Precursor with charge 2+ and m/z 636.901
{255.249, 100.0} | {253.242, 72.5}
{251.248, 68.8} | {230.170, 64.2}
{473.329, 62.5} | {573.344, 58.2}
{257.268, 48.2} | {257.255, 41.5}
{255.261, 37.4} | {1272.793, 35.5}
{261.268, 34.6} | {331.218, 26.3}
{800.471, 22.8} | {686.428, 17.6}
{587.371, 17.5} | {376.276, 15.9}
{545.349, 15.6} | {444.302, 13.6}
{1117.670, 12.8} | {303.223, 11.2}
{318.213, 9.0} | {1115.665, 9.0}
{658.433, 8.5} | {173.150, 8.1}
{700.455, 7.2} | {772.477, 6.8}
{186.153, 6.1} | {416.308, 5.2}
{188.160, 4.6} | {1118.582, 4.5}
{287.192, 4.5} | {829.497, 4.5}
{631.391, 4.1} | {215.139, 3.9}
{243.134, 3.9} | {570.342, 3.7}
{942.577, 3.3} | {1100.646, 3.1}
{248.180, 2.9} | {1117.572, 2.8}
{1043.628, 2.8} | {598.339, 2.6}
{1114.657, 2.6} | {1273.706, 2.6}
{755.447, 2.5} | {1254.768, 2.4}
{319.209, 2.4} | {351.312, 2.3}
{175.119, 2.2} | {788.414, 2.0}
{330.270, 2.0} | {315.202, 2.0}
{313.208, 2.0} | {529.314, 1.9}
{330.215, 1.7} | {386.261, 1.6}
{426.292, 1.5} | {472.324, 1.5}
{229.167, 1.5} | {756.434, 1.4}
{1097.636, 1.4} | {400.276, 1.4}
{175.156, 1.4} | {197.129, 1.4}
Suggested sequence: [TMT6plex]-TLEINPK[TMT6plex]
Conf.: high
Alternative assignments: -
Formula: C52[13C]8H103N11[15N]2O16
Calculated monoisotopic mass: 1271.7855 Da
Explained intensity: 43%
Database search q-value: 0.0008
Precursor neutral mass: 1271.787 Da
Stretches of unproven order: none
Annotated peaks: whole tag at 230.170, a1 at 303.223, b1 at 331.218, y1 at 376.276, a2 at 416.308, b2-H2O at 426.292, b2 at 444.302, y2 at 473.329, a3 at 545.349, y3-NH3 at 570.342, b3 at 573.344, y3 at 587.371, a4 at 658.433, b4 at 686.428, y4 at 700.455, a5 at 772.477, b5 at 800.471, y5 at 829.497, y6 at 942.577, precursor at 1272.793

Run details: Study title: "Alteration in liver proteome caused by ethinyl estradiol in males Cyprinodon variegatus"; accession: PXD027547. Derived from Cyprinodon variegatus. Liver proteins extracted in urea/thiourea/CHAPS by sonication, acetone precipitated, trypsin digested, TMT10-plex labelled, pooled, high-pH reversed-phase fractionated into 8 fractions; nanoLC (EASY-nLC) ESI-MS/MS on LTQ Orbitrap Elite. Experimental condition: run type: fraction series; material: liver; sex: male; TMT mix: 5 ethinyl estradiol 100 ng/L pools and 5 solvent control (DMSO) pools; time: 7 days exposure. The enzyme used for digestion was trypsin. The measurements were made on LTQ Orbitrap Elite.